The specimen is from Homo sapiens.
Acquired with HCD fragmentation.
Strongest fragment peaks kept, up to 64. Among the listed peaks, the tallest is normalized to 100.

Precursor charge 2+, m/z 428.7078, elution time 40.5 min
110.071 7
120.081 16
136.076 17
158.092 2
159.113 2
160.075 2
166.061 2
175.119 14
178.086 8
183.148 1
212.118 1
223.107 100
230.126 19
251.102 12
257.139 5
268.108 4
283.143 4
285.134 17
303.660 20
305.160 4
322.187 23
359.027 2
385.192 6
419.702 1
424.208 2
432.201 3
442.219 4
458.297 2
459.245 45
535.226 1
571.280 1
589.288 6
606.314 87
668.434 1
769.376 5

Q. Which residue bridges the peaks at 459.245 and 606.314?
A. The gap comes to 147.069. The residue that fits is phenylalanine (F), residue mass 147.068.

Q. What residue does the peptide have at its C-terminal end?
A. Arginine, symbol R.

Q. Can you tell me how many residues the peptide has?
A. Its length is 6 residues.

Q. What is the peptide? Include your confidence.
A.
  SYFHFR: confident, 99%

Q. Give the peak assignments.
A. 175.119 -> y1+; 322.187 -> y2+; 459.245 -> y3+; 606.314 -> y4+; 303.660 -> y4++; 769.376 -> y5+; 385.192 -> y5++; 251.102 -> b2+; 535.226 -> b4+; 158.092 -> y1-NH3+; 305.160 -> y2-NH3+; 442.219 -> y3-NH3+; 589.288 -> y4-NH3+; 223.107 -> a2+; 419.702 -> precursor-H2O++; 257.139 -> int. FH-CO; 285.134 -> int. FH; 432.201 -> int. FHF; 110.071 -> immonium H; 120.081 -> immonium F; 136.076 -> immonium Y

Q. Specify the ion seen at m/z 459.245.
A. Ion y3+ is the peak at m/z 459.245: the last 3 residues (HFR), charge 1+.